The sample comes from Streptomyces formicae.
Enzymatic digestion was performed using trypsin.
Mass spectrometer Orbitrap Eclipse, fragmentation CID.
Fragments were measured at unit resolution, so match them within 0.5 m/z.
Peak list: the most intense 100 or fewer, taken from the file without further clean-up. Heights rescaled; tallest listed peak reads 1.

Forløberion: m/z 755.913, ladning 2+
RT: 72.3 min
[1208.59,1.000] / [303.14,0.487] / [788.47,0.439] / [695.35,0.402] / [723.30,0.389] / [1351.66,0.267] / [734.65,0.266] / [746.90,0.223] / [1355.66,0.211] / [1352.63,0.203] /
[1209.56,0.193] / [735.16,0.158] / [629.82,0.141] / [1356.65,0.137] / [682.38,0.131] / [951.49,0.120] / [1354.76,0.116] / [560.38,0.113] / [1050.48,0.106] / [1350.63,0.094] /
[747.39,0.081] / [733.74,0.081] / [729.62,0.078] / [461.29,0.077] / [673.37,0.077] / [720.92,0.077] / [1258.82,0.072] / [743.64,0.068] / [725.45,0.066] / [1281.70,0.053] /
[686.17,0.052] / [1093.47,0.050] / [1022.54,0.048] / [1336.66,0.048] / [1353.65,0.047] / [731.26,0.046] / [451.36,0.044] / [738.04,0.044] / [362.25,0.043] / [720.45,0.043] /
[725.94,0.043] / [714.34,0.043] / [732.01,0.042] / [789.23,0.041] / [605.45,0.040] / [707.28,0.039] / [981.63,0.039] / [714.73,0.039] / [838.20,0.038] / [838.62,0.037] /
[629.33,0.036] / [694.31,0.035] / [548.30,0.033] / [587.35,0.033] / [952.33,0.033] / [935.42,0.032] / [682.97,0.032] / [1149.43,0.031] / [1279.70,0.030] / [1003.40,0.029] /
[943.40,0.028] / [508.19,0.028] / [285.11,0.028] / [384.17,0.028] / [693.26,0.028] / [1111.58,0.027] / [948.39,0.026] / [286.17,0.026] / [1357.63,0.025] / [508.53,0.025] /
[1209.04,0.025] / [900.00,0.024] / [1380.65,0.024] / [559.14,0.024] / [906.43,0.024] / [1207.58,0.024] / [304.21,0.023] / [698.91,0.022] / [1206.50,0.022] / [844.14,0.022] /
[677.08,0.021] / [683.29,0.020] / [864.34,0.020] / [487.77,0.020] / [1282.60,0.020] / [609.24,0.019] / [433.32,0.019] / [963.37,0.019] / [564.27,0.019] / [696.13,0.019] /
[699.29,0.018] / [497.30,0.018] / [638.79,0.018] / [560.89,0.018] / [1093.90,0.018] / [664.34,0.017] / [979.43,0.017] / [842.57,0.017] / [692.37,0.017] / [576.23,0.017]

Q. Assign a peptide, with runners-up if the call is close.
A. [TMTpro]-GVVLDFSADQR (confidence 99%)

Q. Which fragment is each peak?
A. 285.11 y(2)-H2O | 303.14 y(2) | 362.25 b(1) | 433.32 a(2) | 461.29 b(2) | 560.38 b(3) | 673.37 b(4) | 723.30 y(6) | 746.90 precursor-H2O 2+ | 788.47 b(5) | 935.42 b(6) | 951.49 y(8) | 952.33 y(8) isotope | 1022.54 b(7) | 1050.48 y(9) | 1208.59 b(9) | 1336.66 b(10)

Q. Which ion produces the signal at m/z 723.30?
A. m/z 723.30 is identified as y(6), representing the last 6 residues (FSADQR), charge 1+.